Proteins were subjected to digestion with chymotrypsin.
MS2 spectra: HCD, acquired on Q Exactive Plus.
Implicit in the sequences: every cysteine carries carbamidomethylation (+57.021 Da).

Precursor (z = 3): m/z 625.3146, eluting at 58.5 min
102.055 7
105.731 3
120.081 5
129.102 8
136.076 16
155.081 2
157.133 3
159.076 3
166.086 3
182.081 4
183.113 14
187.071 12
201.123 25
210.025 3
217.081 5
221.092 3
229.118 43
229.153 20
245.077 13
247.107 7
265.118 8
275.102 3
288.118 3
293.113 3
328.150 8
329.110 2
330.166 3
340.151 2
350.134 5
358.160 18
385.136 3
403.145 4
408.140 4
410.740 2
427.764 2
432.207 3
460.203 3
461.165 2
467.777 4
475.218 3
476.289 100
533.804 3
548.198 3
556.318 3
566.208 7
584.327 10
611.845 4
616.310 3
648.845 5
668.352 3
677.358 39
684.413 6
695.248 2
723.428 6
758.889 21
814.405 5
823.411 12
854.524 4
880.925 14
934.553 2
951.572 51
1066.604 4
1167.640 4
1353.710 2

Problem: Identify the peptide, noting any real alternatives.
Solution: LDEYGETDPGLKRGNPL
Confidence in the match: confident, 99%

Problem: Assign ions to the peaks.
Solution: 229.153 (y2) | 556.318 (y5) | 684.413 (y6) | 854.524 (y8) | 427.764 (y8^2) | 951.572 (y9) | 476.289 (y9^2) | 1066.604 (y10) | 533.804 (y10^2) | 1167.640 (y11) | 584.327 (y11^2) | 648.845 (y12^2) | 1353.710 (y13) | 677.358 (y13^2) | 758.889 (y14^2) | 823.411 (y15^2) | 880.925 (y16^2) | 229.118 (b2) | 358.160 (b3) | 934.553 (y9-NH3) | 467.777 (y9-NH3^2) | 668.352 (y13-H2O^2) | 340.151 (b3-H2O) | 201.123 (a2) | 330.166 (a3) | 155.081 (PG internal) | 159.076 (GE-CO internal) | 187.071 (GE internal) | 217.081 (TD internal) | 221.092 (YG internal) | 245.077 (DE internal) | 265.118 (EY-CO internal) | 275.102 (EY-H2O internal) | 288.118 (GET internal) | 293.113 (EY internal) | 350.134 (EYG internal) | 403.145 (GETD internal) | 408.140 (DEY internal) | 102.055 (immonium E) | 136.076 (immonium Y)

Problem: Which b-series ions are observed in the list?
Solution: b2 and b3.